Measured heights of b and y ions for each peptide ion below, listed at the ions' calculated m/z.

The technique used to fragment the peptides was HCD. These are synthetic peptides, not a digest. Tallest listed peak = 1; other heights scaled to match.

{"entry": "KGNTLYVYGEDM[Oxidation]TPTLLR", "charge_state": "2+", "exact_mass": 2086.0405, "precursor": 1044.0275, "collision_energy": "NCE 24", "mz": [175.119,288.203,514.298,599.388,677.362,776.430,847.471,939.493,962.498,979.980,996.515,1091.540,1125.557,1148.562,1240.584,1311.625,1410.693,1573.757,1686.841], "intensity": [0.285,0.121,0.543,0.323,0.524,0.810,0.353,0.567,0.187,0.249,0.096,0.202,0.203,0.920,0.493,1.000,0.681,0.760,0.135], "label": ["y1","y2","b5","y5","b6","b7","y7","b8","y8","y17++","b9","y9","b10","y10","b11","y11","y12","y13","y14"]}

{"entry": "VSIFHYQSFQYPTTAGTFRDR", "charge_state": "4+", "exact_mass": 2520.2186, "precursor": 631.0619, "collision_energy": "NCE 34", "mz": [175.119,187.108,374.528,462.238,512.762,561.289,584.319,593.315,642.820,692.329,694.363,706.849,747.382,751.385,780.384,808.057,822.422,823.900,875.441,887.929,923.469,962.473,969.461,1037.990,1038.497,1109.542,1111.524,1237.600], "intensity": [0.252,0.104,0.073,0.105,0.207,1.000,0.069,0.036,0.331,0.142,0.044,0.143,0.069,0.065,0.086,0.067,0.035,0.108,0.069,0.079,0.042,0.073,0.155,0.043,0.058,0.041,0.043,0.049], "label": ["y1","b2","y10+++","y8++","y9++","y10++","b5","y4","y11++","y17+++","y5","y12++","b6","y6","y13++","y20+++","y7","y14++","b7","y15++","y8","b8","y16++","y17++","b18++","b9","y18++","b10"]}

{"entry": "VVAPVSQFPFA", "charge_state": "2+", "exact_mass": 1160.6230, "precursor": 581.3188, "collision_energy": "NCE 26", "mz": [199.144,237.123,270.181,334.176,481.245,681.393,828.461,892.456,963.493], "intensity": [0.523,0.238,0.230,1.000,0.352,0.220,0.868,0.223,0.173], "label": ["b2","y2","b3","y3","y4","b7","b8","y8","y9"]}

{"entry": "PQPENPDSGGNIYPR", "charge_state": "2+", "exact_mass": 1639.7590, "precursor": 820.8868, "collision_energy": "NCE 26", "mz": [175.119,226.119,272.172,435.235,452.214,538.262,566.257,595.283,708.331,719.383,772.360,776.405,778.337,863.437,978.464,1075.517,1189.560,1206.539,1318.602,1369.602,1415.655], "intensity": [0.011,0.595,0.075,0.047,0.047,0.030,0.079,0.043,1.000,0.009,0.055,0.034,0.026,0.081,0.023,0.320,0.103,0.019,0.027,0.015,0.641], "label": ["y1","b2","y2","y3","b4","y10++","b5","y11++","y13++","y6","y14++","y7","b7","y8","y9","y10","y11","b12","y12","b13","y13"]}

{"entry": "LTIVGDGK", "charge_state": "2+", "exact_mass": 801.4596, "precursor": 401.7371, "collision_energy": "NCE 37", "mz": [147.113,204.134,215.139,319.161,328.223,376.183,475.251,588.335,689.383], "intensity": [0.159,1.000,0.352,0.242,0.004,0.737,0.636,0.180,0.080], "label": ["y1","y2","b2","y3","b3","y4","y5","y6","y7"]}

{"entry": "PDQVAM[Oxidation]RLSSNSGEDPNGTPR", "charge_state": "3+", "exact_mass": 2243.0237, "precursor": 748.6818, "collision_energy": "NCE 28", "mz": [213.087,272.172,321.172,341.146,440.214,641.337,651.809,756.363,802.354,867.397,885.406,902.916,942.428,952.450,1016.479,1029.460,1073.993,1317.567], "intensity": [0.330,0.118,0.190,0.466,0.191,1.000,0.153,0.305,0.353,0.168,0.118,0.637,0.353,0.257,0.230,0.131,0.322,0.116], "label": ["b2","y2","y6++","b3","b4","y6","b12++","y7","b15++","y16++","y8","y17++","y9","y18++","y19++","y10","y20++","y13"]}

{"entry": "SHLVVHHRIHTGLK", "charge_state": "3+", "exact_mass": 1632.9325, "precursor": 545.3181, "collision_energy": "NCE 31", "mz": [147.113,225.098,260.197,317.218,338.182,418.266,437.251,549.818,555.325,599.352,608.844,648.886,668.409,687.879,705.428,744.421,824.510,961.569], "intensity": [0.152,0.715,0.020,0.035,0.238,0.045,0.054,0.097,0.034,0.159,0.046,0.449,0.023,0.078,1.000,0.092,0.020,0.055], "label": ["y1","b2","y2","y3","b3","y4","b4","y9++","y5","y10++","b10++","y11++","y6","b12++","y12++","b13++","y7","y8"]}

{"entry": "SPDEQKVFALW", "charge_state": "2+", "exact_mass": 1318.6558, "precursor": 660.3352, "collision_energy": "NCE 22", "mz": [185.092,205.097,300.119,318.181,389.218,429.162,466.230,501.748,536.287,557.220,558.290,568.293,616.819,635.355,685.315,763.450,784.384,891.509,931.452,1002.489,1020.551,1115.573,1135.578], "intensity": [0.056,0.856,0.066,0.458,0.077,0.101,0.028,0.209,0.082,0.126,0.786,0.036,0.162,0.023,0.064,0.074,0.168,0.093,0.263,0.610,0.050,1.000,0.082], "label": ["b2","y1","b3","y2","y3","b4","b8++","b9++","y4","b5","b10++","y9++","y10++","y5","b6","y6","b7","y7","b8","b9","y8","b10","y9"]}